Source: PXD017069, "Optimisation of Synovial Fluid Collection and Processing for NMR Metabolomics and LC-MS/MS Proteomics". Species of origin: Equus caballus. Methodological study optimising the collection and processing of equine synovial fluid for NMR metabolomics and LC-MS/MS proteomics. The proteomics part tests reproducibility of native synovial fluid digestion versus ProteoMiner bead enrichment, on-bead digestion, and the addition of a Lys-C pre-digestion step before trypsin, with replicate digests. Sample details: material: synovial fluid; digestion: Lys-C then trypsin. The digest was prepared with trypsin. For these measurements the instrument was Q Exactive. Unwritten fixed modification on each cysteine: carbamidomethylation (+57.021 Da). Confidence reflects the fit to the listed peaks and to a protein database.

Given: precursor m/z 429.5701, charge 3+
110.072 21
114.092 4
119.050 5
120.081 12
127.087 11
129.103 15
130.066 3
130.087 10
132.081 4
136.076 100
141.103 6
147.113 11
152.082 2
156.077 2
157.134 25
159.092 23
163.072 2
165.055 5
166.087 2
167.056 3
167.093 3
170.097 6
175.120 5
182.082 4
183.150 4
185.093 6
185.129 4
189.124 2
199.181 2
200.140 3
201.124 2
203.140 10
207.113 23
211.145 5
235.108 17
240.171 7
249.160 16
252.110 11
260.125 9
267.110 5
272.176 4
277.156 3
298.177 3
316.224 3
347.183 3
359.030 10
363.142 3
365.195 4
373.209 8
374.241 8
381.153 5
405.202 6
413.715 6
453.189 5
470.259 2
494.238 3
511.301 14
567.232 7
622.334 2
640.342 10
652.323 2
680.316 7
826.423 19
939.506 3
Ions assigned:
147.113,y1
374.241,y3
511.301,y4
640.342,y5
826.423,y6
413.715,y6²⁺
939.506,y7
470.259,y7²⁺
277.156,b2
129.103,y1-H2O
130.087,y1-NH3
622.334,y5-H2O
405.202,y6-NH3²⁺
249.160,a2
157.134,int. AI-CO
185.129,int. AI
207.113,int. YA-CO
235.108,int. YA
252.110,int. HN
267.110,int. EH
363.142,int. EHN-H2O
365.195,int. HNI
381.153,int. EHN
453.189,int. WEH
494.238,int. EHNI
567.232,int. WEHN
110.072,H immonium
136.076,Y immonium
159.092,W immonium
Assignment: IYAIWEHNIK [almost certain]
Modified residues: none; Chemical formula: C62H91N15O15; Calculated monoisotopic mass: 1285.6819 Da; Explained intensity: 69%; Protein match: Apolipoprotein B (APOB, A0A3Q2HRX3); Protein positions: 3551-3560; Measured neutral mass: 1285.688 Da